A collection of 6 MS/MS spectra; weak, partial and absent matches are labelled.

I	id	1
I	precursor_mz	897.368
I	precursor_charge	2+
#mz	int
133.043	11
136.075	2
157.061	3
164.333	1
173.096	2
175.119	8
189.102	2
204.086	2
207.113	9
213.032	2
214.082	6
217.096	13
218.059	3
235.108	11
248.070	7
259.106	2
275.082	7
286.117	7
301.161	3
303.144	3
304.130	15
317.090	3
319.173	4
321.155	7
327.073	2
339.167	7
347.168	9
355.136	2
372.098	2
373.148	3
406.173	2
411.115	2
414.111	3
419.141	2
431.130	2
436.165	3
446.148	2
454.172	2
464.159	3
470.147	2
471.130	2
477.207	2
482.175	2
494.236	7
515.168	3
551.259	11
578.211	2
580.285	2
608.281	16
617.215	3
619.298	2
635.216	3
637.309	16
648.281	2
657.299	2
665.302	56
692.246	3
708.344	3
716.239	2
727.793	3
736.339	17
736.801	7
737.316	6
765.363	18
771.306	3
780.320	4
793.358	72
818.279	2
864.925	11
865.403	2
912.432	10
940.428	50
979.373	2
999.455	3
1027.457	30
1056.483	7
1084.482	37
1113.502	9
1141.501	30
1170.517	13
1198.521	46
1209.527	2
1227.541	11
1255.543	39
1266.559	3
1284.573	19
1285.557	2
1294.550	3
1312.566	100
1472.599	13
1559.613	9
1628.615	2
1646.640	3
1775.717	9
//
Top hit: FSSC(+57.02)GGGGGSFGAGGGFGS(+27.99)R, 0.85
Labelled peaks: 133.043 (immonium C(cam)), 175.119 (y(1)), 207.113 (a(2)), 217.096 (b(2)-H2O), 218.059 (internal C(+57.02)G), 235.108 (b(2)), 248.070 (internal SC(+57.02)), 259.106 (internal GGGS), 275.082 (internal C(+57.02)GG), 304.130 (b(3)-H2O), 347.168 (y(3)), 464.159 (b(4)-H2O), 477.207 (y(4)-NH3), 482.175 (b(4)), 494.236 (y(4)), 551.259 (y(5)), 578.211 (b(6)-H2O), 608.281 (y(6)), 648.281 (y(7)-NH3), 665.302 (y(7)), 692.246 (b(8)-H2O), 727.793 (y(17)-H2O^2), 736.339 (y(8)), 736.801 (y(17)^2), 771.306 (y(18)-H2O^2), 780.320 (y(18)^2), 793.358 (y(9)), 940.428 (y(10)), 1027.457 (y(11)), 1084.482 (y(12)), 1141.501 (y(13)), 1198.521 (y(14)), 1255.543 (y(15)), 1294.550 (y(16)-H2O), 1312.566 (y(16)), 1472.599 (y(17)), 1559.613 (y(18))

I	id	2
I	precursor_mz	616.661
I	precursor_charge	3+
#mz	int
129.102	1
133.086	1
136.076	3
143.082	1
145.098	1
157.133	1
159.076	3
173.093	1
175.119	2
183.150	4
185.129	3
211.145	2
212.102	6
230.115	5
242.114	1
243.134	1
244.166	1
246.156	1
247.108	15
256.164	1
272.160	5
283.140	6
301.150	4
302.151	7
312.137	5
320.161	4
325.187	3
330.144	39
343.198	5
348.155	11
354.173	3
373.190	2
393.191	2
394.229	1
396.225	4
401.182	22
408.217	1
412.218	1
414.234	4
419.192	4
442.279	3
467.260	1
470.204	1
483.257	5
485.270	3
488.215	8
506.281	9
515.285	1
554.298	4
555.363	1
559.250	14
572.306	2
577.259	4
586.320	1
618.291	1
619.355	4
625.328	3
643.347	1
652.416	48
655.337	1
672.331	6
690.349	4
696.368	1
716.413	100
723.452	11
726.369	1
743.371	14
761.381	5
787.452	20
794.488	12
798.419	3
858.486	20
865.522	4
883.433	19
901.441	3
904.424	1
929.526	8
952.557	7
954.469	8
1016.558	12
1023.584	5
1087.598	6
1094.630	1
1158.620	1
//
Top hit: (+27.99)-FATASALAASAAAPLLM(+15.99)AR, 0.80
Labelled peaks: 143.082 (internal AA), 145.098 (internal AT-CO), 157.133 (internal AL-CO), 159.076 (internal AS), 173.093 (internal AT), 175.119 (y(1)), 183.150 (internal PL-CO), 185.129 (internal AL), 211.145 (internal PL), 212.102 (internal ASA-H2O), 230.115 (internal ASA), 246.156 (y(2)), 247.108 (b(2)), 256.164 (internal ALA), 272.160 (internal SAL), 301.150 (internal AASA), 320.161 (a(3)), 330.144 (b(3)-H2O), 343.198 (internal ASAL), 348.155 (b(3)), 393.191 (y(3)), 394.229 (y(7)^2), 401.182 (b(4)-H2O), 419.192 (b(4)), 442.279 (y(4)-CH4SO), 488.215 (b(5)-H2O), 506.281 (y(4)), 555.363 (y(5)-CH4SO), 559.250 (b(6)-H2O), 577.259 (b(6)), 619.355 (y(5)), 652.416 (y(6)-CH4SO), 672.331 (b(7)-H2O), 690.349 (b(7)), 716.413 (y(6)), 723.452 (y(7)-CH4SO), 743.371 (b(8)-H2O), 761.381 (b(8)), 787.452 (y(7)), 794.488 (y(8)-CH4SO), 858.486 (y(8)), 865.522 (y(9)-CH4SO), 901.441 (b(10)-H2O), 929.526 (y(9)), 952.557 (y(10)-CH4SO), 1016.558 (y(10)), 1087.598 (y(11)), 1094.630 (y(12)-CH4SO), 1158.620 (y(12))

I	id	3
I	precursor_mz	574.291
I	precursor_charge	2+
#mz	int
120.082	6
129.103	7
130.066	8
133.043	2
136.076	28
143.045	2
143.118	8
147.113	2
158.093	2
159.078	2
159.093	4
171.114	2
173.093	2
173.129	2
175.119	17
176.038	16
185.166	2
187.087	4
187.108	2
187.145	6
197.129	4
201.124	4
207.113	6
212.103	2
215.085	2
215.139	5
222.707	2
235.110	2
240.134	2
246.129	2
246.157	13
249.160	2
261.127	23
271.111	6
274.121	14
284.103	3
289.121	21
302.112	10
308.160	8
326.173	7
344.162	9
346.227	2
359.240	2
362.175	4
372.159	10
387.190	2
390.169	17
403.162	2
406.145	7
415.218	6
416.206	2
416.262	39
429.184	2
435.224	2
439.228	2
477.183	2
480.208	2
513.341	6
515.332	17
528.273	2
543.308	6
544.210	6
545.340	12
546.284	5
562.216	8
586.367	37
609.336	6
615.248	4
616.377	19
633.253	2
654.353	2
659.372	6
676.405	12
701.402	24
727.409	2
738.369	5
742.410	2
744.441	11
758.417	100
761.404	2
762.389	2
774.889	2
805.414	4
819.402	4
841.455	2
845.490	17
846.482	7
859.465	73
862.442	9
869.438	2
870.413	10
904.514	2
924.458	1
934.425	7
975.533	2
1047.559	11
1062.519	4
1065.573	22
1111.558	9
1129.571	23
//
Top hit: (+27.99)-M(+15.99)LTGDAVGIAR, 0.85
Labelled peaks: 143.118 (internal AV-CO), 158.093 (y(1)-NH3), 159.078 (internal TG), 171.114 (internal AV), 175.119 (y(1)), 176.038 (b(1)), 187.145 (internal LT-CO), 197.129 (internal LT-H2O), 215.139 (internal LT), 246.157 (y(2)), 261.127 (a(2)), 271.111 (b(2)-H2O), 289.121 (b(2)), 326.173 (b(3)-CH4SO), 359.240 (y(3)), 362.175 (a(3)), 372.159 (b(3)-H2O), 387.190 (internal LTGD), 390.169 (b(3)), 416.262 (y(4)), 429.184 (b(4)-H2O), 515.332 (y(5)), 544.210 (b(5)-H2O), 562.216 (b(5)), 586.367 (y(6)), 615.248 (b(6)-H2O), 633.253 (b(6)), 758.417 (y(8)), 841.455 (y(9)-H2O), 859.465 (y(9))

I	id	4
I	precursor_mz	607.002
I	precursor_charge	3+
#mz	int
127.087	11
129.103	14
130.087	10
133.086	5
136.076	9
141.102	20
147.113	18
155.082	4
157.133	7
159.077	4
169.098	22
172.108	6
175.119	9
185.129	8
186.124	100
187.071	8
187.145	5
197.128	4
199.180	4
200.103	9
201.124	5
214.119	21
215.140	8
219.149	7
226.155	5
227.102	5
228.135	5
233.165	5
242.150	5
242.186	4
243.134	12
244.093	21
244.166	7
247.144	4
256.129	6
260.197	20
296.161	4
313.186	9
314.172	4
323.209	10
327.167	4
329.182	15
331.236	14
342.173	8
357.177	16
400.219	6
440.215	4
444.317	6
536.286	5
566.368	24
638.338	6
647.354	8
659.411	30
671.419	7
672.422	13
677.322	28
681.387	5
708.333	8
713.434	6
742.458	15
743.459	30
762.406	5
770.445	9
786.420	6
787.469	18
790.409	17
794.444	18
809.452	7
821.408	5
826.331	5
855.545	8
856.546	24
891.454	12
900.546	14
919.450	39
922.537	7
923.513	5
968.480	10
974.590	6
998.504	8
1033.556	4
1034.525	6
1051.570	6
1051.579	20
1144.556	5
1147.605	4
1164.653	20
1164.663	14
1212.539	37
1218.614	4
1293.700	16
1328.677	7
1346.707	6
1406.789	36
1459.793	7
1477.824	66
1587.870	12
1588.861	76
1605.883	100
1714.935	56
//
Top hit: NVQALEIELQSQLALK plus a sodium ion in place of a proton (+21.982 Da), site not determined, 0.90
Labelled peaks: 129.103 (y(1)-H2O), 130.087 (y(1)-NH3), 147.113 (y(1)), 157.133 (internal AL-CO), 172.108 (internal QA-CO), 185.129 (internal AL), 186.124 (a(2)), 200.103 (internal QA), 214.119 (b(2)), 215.140 (internal IE-CO), 228.135 (internal VQ), 242.150 (internal LQ), 242.186 (y(2)-H2O), 243.134 (internal IE), 260.197 (y(2)), 313.186 (internal QAL), 329.182 (internal LQS), 331.236 (y(3)), 342.173 (b(3)), 400.219 (internal SQLA), 444.317 (y(4)), 647.354 (y(11)^2), 659.411 (y(6)), 677.322 (b(6)), 770.445 (y(7)-NH3), 787.469 (y(7)), 790.409 (b(7)), 794.444 (y(14)-H2O^2), 891.454 (a(8)), 900.546 (y(8)), 919.450 (b(8)), 1293.700 (y(11)), 1406.789 (y(12)), 1477.824 (y(13)), 1587.870 (y(14)-H2O), 1588.861 (y(14)-NH3), 1605.883 (y(14))

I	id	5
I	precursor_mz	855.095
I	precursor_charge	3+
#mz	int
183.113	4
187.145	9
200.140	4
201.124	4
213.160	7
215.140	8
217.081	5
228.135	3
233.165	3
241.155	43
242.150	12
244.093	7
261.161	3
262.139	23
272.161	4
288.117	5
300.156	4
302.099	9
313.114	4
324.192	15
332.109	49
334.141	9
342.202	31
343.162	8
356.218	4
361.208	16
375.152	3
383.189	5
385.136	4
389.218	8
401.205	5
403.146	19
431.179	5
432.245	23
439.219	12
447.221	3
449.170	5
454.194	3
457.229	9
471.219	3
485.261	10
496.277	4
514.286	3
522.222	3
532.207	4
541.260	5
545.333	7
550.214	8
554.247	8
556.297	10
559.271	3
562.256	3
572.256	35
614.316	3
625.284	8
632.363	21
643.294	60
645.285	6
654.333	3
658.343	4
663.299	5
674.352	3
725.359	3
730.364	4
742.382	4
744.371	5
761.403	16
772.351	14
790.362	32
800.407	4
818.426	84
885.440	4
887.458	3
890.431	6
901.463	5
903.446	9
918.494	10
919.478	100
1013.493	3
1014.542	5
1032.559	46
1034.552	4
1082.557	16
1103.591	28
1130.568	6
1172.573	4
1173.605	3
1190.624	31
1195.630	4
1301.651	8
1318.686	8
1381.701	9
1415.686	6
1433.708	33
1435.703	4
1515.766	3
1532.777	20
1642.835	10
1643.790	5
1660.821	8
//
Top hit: (+27.99)-IVTDDAFLQVDQSALTGESLAVDK, 0.85
Labelled peaks: 183.113 (internal VT-H2O), 187.145 (internal LT-CO), 200.140 (internal QV-CO), 201.124 (internal VT), 213.160 (a(2)), 215.140 (internal LT), 217.081 (internal TD), 228.135 (internal QV), 233.165 (internal FL-CO), 241.155 (b(2)), 242.150 (internal LQ), 244.093 (internal DQ), 261.161 (internal FL), 262.139 (y(2)), 272.161 (internal SAL), 288.117 (internal TGE), 302.099 (internal DDA), 324.192 (b(3)-H2O), 332.109 (internal TDD), 334.141 (internal DAF), 342.202 (b(3)), 343.162 (internal QVD), 361.208 (y(3)), 375.152 (internal TGES), 389.218 (internal FLQ), 401.205 (y(8)-NH3^2), 403.146 (internal TDDA), 431.179 (internal VTDD), 432.245 (y(4)), 439.219 (b(4)-H2O), 447.221 (internal DAFL), 449.170 (internal DDAF), 457.229 (b(4)), 471.219 (internal QVDQ), 545.333 (y(5)), 554.247 (b(5)-H2O), 572.256 (b(5)), 625.284 (b(6)-H2O), 632.363 (y(6)), 643.294 (b(6)), 744.371 (y(7)-NH3), 761.403 (y(7)), 772.351 (b(7)-H2O), 790.362 (b(7)), 818.426 (y(8)), 885.440 (b(8)-H2O), 887.458 (y(17)^2), 901.463 (y(9)-H2O), 903.446 (b(8)), 919.478 (y(9)), 1013.493 (b(9)-H2O), 1014.542 (y(10)-H2O), 1032.559 (y(10)), 1103.591 (y(11)), 1130.568 (b(10)), 1173.605 (y(12)-NH3), 1190.624 (y(12)), 1301.651 (y(13)-NH3), 1318.686 (y(13)), 1433.708 (y(14)), 1515.766 (y(15)-NH3), 1532.777 (y(15)), 1642.835 (y(16)-H2O)

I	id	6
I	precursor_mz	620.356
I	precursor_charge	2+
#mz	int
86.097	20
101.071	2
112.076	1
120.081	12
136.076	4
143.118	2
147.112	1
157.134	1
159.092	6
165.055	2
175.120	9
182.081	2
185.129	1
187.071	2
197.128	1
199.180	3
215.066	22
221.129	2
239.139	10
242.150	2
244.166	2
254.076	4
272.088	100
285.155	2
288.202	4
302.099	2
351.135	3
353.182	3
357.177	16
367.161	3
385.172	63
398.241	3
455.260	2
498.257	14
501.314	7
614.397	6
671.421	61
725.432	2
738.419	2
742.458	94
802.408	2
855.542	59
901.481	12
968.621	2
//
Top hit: (+27.99)-DAGLIAGLNVLR, 0.85
Labelled peaks: 86.097 (immonium L/I), 157.134 (internal IA-CO), 175.120 (y(1)), 185.129 (internal IA), 187.071 (a(2)), 215.066 (b(2)), 242.150 (internal AGL), 254.076 (b(3)-H2O), 272.088 (b(3)), 285.155 (internal GLN), 288.202 (y(2)), 357.177 (a(4)), 367.161 (b(4)-H2O), 385.172 (b(4)), 498.257 (b(5)), 501.314 (y(4)), 614.397 (y(5)), 671.421 (y(6)), 725.432 (y(7)-NH3), 742.458 (y(7)), 855.542 (y(8)), 968.621 (y(9))

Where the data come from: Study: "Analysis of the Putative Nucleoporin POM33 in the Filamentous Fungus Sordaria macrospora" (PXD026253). Organism of origin: Sordaria macrospora. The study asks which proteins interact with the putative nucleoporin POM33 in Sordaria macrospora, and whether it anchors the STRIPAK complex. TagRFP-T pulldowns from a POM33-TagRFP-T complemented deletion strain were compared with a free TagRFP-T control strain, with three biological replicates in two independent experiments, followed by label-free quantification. Proteins were proteolysed with trypsin. Recorded on Q Exactive HF. Peaks come from MaxQuant's processed lists, in which most multiply charged fragments are given as 1+.